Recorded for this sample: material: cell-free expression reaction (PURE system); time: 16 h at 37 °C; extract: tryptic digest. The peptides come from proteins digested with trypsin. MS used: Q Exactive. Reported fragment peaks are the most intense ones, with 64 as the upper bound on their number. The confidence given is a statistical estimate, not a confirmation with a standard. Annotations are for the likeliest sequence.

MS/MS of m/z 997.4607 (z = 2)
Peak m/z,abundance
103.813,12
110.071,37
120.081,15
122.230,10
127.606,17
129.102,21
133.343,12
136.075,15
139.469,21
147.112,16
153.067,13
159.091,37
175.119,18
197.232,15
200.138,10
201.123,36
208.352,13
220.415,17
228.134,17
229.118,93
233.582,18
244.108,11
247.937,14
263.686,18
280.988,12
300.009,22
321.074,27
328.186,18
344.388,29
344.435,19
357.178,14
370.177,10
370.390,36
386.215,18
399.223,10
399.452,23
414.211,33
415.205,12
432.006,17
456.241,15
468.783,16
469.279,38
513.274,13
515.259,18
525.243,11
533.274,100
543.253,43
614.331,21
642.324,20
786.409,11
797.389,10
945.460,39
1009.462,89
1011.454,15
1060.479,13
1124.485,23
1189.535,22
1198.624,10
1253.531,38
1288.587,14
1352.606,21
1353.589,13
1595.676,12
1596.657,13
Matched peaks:
129.10 → y1-H2O
136.08 → Imm-Y
147.11 → y1
159.09 → Imm-W
200.14 → y2-H2O
201.12 → a2
228.13 → int VAG
229.12 → b2
328.19 → b3
357.18 → int EVAG
399.22 → b4
414.21 → int VAGW
456.24 → b5
469.28 → y5-CH4SO
533.27 → y5
614.33 → a6
642.32 → b6
797.39 → y7
945.46 → y9-CH4SO
1009.46 → y9
1124.49 → y10
1189.54 → y11-CH4SO
1253.53 → y11
1352.61 → y12
Match: VEVAGWVEDPDTYPM[Oxidation]AAK
Assignment confidence: 99%
Also possible: none
Theoretical neutral mass: 1992.9139 Da
Mass error: -3.5 ppm
Intensity explained: 52%
Protein match: Asparagine--tRNA ligase (asnS, P58694)
Location: 97-114
Order taken from the database: V1-E2, P10-D11, T12-Y13, P14-A17